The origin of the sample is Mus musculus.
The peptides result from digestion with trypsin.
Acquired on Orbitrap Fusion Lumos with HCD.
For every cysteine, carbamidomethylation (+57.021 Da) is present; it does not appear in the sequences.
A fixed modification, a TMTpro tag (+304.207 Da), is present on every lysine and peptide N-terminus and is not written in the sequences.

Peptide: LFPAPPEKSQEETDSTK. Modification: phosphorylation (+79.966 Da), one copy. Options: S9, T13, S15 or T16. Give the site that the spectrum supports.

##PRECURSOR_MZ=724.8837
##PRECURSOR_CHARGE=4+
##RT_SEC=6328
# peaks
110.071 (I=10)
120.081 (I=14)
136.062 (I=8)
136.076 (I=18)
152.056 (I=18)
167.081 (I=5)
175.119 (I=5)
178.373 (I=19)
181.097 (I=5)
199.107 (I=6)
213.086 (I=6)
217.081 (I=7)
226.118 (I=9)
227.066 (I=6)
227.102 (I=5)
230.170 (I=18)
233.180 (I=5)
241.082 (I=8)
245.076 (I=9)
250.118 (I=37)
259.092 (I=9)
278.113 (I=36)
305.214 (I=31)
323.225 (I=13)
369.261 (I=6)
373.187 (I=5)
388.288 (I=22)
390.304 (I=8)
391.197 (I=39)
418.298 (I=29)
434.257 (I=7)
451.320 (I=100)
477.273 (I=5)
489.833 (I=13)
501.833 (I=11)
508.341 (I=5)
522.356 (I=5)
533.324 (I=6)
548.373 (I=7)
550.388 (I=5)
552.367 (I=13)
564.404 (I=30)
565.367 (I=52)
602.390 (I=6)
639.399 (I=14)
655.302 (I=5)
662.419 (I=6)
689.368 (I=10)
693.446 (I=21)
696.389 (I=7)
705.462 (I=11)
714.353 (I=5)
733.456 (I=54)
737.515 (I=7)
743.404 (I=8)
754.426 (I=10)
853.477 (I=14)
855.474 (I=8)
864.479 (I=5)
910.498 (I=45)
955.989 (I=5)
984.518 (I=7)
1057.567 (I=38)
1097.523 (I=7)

It is S9, and not T13, that fits y5 at 855.474 and y6 at 984.518. Ion evidence (y3 at 639.399, y4 at 754.426 and y5 at 855.474) fits S9, not S15. The fragment evidence, y2 at 552.367, y3 at 639.399 and y4 at 754.426, agrees with S9 but not with T16. The site is S9, that is, LFPAPPEKS(ph)QEETDSTK.

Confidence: firm, 98%
Annotated peaks: [(120.081, "Imm-F"), (305.214, "whole tag"), (390.304, "a1"), (418.298, "b1"), (451.320, "y1"), (552.367, "y2"), (565.367, "b2"), (639.399, "y3"), (662.419, "b3"), (705.462, "a4"), (733.456, "b4"), (754.426, "y4"), (855.474, "y5"), (984.518, "y6")]